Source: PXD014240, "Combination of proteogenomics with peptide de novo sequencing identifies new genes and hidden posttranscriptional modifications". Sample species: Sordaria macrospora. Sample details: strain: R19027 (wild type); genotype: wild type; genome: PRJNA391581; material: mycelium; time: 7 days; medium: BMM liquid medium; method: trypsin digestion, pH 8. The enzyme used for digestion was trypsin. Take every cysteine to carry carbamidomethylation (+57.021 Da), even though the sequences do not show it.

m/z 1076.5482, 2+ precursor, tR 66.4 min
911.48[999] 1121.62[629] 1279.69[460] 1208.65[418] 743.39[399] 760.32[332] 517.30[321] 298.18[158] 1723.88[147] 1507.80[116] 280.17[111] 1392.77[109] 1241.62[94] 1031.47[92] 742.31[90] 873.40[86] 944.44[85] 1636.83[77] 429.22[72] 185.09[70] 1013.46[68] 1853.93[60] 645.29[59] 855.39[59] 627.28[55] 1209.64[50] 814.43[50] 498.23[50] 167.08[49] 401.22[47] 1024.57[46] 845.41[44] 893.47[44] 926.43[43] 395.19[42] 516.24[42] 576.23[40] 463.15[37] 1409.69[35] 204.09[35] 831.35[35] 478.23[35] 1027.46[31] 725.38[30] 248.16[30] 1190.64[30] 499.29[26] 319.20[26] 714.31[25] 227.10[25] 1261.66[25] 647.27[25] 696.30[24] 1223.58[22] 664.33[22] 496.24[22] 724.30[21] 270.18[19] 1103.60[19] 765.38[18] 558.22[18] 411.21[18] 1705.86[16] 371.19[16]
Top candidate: PSIMSEDIASPIPAPEPTATK (prob. 99%)
Mods: none
Formula: C94H154N22O33S
Calculated mass: 2151.0769 Da
Mass error: +2.3 ppm
Share of listed intensity explained: 91%
Cleavages seen: 16 of 20
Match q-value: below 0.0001
Species: Sordaria macrospora
Residues whose order the peaks leave open: P1-S2, P15-E16, P17-T18, T20-K21
Assignments: [(167.08, "b_2-H2O"), (185.09, "b_2"), (227.10, "int PE"), (248.16, "y_2"), (270.18, "a_3"), (280.17, "b_3-H2O"), (298.18, "b_3"), (319.20, "y_3"), (371.19, "int PTAT"), (395.19, "int PAPE"), (401.22, "a_4"), (411.21, "b_4-H2O"), (429.22, "b_4"), (463.15, "int MSED"), (496.24, "int PEPTA"), (499.29, "y_5-H2O"), (517.30, "y_5"), (627.28, "b_6-H2O"), (645.29, "b_6"), (725.38, "y_7-H2O"), (742.31, "b_7-H2O"), (743.39, "y_7"), (760.32, "b_7"), (814.43, "y_8"), (845.41, "a_8"), (855.39, "b_8-H2O"), (873.40, "b_8"), (893.47, "y_9-H2O"), (911.48, "y_9"), (926.43, "b_9-H2O"), (944.44, "b_9"), (1013.46, "b_10-H2O"), (1024.57, "y_10"), (1031.47, "b_10"), (1103.60, "y_11-H2O"), (1121.62, "y_11"), (1190.64, "y_12-H2O"), (1208.65, "y_12"), (1241.62, "b_12"), (1279.69, "y_13"), (1392.77, "y_14"), (1409.69, "b_14"), (1507.80, "y_15"), (1636.83, "y_16"), (1705.86, "y_17-H2O"), (1723.88, "y_17")]